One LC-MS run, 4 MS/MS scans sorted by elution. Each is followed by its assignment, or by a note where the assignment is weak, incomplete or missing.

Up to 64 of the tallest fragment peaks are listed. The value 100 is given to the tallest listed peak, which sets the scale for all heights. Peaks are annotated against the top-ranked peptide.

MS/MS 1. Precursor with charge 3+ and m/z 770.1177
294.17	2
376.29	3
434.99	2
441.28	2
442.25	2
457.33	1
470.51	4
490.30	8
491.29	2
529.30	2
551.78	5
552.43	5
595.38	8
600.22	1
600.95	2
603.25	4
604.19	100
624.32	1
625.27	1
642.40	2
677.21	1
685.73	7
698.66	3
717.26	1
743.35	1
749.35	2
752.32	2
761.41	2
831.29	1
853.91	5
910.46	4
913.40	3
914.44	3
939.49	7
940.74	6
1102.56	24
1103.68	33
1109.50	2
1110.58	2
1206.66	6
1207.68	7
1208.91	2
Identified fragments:
376.29 y1+
490.30 y2+
603.25 y3+
913.40 y5+
1206.66 y8+
604.19 y8++
529.30 b3+
642.40 b4+
939.49 b7+
1102.56 b8+
551.78 b8++
853.91 b13++
910.46 b14++
491.29 y2+ isotope
What it could be: {"[+229.1629]-IVSLEPAYPPVFYLNK[+229.1629]": "very high"}
Mass error: +1.2 ppm
Matched intensity: 63%
Bonds covered: 8 of 15
Protein match: Desmoglein-2 (DSG2, Q14126)
Species: Homo sapiens
Precursor neutral mass: 2307.331 Da

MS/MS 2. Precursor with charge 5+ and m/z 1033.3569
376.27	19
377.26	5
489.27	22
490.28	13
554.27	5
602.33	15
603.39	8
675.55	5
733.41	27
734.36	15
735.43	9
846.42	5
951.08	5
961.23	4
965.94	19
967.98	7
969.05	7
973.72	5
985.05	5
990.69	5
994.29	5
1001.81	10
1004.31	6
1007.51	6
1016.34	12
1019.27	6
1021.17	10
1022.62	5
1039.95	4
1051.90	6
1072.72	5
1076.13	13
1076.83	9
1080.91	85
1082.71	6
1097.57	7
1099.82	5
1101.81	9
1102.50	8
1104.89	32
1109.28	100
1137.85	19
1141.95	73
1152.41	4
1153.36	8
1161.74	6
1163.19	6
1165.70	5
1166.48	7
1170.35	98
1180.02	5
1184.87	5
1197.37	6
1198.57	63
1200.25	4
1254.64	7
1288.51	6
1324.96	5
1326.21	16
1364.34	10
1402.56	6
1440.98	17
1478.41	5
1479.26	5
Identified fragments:
376.27 y1+
489.27 y2+
602.33 y3+
733.41 y4+
846.42 y5+
1200.25 y19++
554.27 b8++
675.55 b10++
1076.83 b17++
1326.21 b20++
377.26 y1+ isotope
603.39 y3+ isotope
734.36 y4+ isotope
What it could be: {"[+229.1629]-LGEHNIDVLEGNEQFINAAK[+229.1629]IITHPNFNGNTLDNDIMLIK[+229.1629]": "high"}
Mass error: +0.0 ppm
Matched intensity: 17%
Bonds covered: 10 of 39
Protein match: Trypsin (P00761)
Species: Sus scrofa
Precursor neutral mass: 5161.748 Da

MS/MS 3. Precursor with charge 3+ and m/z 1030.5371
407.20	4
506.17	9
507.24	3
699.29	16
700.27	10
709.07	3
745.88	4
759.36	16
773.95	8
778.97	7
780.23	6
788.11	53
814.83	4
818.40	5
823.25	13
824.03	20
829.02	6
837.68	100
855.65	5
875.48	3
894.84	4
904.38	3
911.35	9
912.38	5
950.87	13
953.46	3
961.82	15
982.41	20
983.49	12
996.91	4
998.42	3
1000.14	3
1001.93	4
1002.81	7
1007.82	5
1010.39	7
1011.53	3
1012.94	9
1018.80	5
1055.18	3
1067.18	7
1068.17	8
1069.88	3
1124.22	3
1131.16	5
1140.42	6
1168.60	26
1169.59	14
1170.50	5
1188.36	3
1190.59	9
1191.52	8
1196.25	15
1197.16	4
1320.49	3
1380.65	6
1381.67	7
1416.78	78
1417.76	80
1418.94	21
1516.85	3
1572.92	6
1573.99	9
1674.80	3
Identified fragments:
506.17 y4+
1190.59 y10+
1416.78 y12+
709.07 y12++
1572.92 y14+
961.82 y17++
780.23 b4+
911.35 b5+
982.41 b6+
1168.60 b7+
1380.65 b9+
759.36 b10++
788.11 b11++
837.68 b12++
950.87 b14++
1131.16 b17++
507.24 y4+ isotope
912.38 b5+ isotope
983.49 b6+ isotope
1169.59 b7+ isotope
1417.76 y12+ isotope
What it could be: {"[+229.1629]-QFQFMAWPDHGVPEYPTPILAFLR": "high"}
Mass error: +1.9 ppm
Matched intensity: 64%
Bonds covered: 11 of 23
Protein match: Receptor-type tyrosine-protein phosphatase F (PTPRF, P10586)
Species: Homo sapiens
Precursor neutral mass: 3088.589 Da

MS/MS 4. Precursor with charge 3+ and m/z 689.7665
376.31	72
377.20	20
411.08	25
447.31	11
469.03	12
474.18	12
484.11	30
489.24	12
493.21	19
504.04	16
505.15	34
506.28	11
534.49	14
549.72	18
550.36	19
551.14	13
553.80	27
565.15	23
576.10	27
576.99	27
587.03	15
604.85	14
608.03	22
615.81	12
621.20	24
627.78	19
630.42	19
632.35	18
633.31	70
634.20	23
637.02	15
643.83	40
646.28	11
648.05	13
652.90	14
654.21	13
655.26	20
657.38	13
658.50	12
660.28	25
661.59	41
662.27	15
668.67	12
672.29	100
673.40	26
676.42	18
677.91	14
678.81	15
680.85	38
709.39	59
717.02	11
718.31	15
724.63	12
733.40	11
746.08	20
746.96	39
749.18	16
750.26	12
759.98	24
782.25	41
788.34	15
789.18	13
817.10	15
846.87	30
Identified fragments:
376.31 y1+
505.15 y2+
633.31 y4+
504.04 b7++
661.59 b10++
746.96 b12++
782.25 b13++
846.87 b14++
377.20 y1+ isotope
506.28 y2+ isotope
634.20 y4+ isotope
What it could be: {"[+229.1629]-LPILVQLVDTLGAEK[+229.1629]": "low"}
Precursor neutral mass: 2066.278 Da

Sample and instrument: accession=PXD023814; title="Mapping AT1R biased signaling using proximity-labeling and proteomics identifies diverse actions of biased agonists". The specimen is from Homo sapiens. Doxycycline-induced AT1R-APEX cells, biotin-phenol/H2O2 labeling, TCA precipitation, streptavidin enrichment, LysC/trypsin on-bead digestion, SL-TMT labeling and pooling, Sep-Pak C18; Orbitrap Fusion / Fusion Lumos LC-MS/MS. Proteins were cut into peptides with trypsin. Precursors were fragmented using CID. Expect fragment mass errors of up to 0.5 m/z.